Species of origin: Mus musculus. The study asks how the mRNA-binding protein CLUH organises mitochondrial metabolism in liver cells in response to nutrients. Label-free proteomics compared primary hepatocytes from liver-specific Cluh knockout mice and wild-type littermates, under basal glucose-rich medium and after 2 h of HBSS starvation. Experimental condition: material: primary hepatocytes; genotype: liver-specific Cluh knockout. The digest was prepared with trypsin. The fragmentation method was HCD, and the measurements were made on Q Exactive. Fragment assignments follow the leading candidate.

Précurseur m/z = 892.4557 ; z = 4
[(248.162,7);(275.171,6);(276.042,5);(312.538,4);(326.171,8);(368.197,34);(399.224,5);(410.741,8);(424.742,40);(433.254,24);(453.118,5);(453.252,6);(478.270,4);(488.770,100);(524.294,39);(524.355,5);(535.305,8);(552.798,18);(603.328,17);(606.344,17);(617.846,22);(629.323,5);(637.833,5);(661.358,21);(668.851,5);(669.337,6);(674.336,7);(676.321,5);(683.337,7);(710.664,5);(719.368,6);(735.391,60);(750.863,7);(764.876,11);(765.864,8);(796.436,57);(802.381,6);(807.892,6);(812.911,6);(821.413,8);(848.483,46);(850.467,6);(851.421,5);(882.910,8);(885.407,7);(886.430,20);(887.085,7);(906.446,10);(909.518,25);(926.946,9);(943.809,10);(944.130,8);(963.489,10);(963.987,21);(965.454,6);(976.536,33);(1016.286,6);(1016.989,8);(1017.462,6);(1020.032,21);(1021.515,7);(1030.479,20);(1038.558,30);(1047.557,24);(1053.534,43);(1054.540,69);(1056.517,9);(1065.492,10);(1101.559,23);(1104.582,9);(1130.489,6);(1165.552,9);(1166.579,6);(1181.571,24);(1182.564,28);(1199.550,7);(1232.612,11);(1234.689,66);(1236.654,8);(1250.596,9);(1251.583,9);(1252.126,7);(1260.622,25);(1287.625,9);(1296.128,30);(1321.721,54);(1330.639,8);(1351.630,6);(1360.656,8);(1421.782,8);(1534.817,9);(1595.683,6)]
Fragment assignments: 326.171: PVE internal, 368.197: b(7)++, 424.742: b(8)++, 478.270: y(4)-NH3, 488.770: b(9)++, 524.294: b(10)++, 535.305: b(5), 552.798: b(11)++, 603.328: b(12)++, 606.344: b(6), 617.846: y(11)++, 661.358: y(12)++, 674.336: b(13)-H2O++, 683.337: b(13)++, 735.391: b(7), 764.876: b(14)++, 796.436: y(7), 812.911: b(15)-NH3++, 821.413: b(15)++, 848.483: b(8), 909.518: y(8), 926.946: b(17)-NH3++, 963.489: y(17)++, 963.987: y(17)++ iso1, 976.536: b(9), 1016.989: b(18)++, 1020.032: y(18)++, 1021.515: y(9)-NH3, 1038.558: y(9), 1047.557: b(10), 1065.492: b(19)-NH3++, 1101.559: y(19)++, 1104.582: b(11), 1181.571: y(20)++, 1234.689: y(11), 1252.126: y(22)-NH3++, 1260.622: y(22)++, 1287.625: y(23)-NH3++, 1296.128: y(23)++, 1321.721: y(12), 1351.630: y(24)-NH3++, 1534.817: y(14)
Assignment: AHRVAAELQAGTC(+57.02)YINNYNVSPVELPFGGYKK
Certainty: 99%
Calculated monoisotopic mass: 3565.7776 Da
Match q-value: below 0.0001
Protein's organism: Mus musculus
Measured neutral mass: 3565.794 Da
Order not shown by the fragments: A1-A5, N16-Y18, N19-V20, P22-V23, P26-K32